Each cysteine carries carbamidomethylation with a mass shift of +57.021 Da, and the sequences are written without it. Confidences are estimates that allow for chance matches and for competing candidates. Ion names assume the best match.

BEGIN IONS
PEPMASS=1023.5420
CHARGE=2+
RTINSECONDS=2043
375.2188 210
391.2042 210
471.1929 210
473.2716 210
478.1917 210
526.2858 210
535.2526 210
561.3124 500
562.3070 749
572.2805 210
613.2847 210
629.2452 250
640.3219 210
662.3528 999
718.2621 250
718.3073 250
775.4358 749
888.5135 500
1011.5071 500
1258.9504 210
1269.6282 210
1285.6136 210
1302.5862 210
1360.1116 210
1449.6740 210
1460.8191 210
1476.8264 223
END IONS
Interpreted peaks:
375.2188,y3
561.3124,y4
640.3219,b7-NH3
662.3528,y5
775.4358,y6
888.5135,y7
Peptide: LVTATGNDSDALILTWDLK
Estimated probability: 0.90
Other possibilities: none
Mods: none
Calculated mass: 2045.0681 Da
Precursor mass error: +0.7 ppm
Share of listed intensity explained: 37%
Bond coverage: 5 of 18
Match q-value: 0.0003
Neutral mass: 2045.069 Da

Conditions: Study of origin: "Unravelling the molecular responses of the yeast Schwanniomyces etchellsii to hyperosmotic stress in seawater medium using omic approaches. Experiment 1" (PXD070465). Sample conditions: organism: Schwanniomyces etchellsii; strain: CECT 11406; material: yeast cells. The digestion used trypsin. MS instrument: TripleTOF 6600+.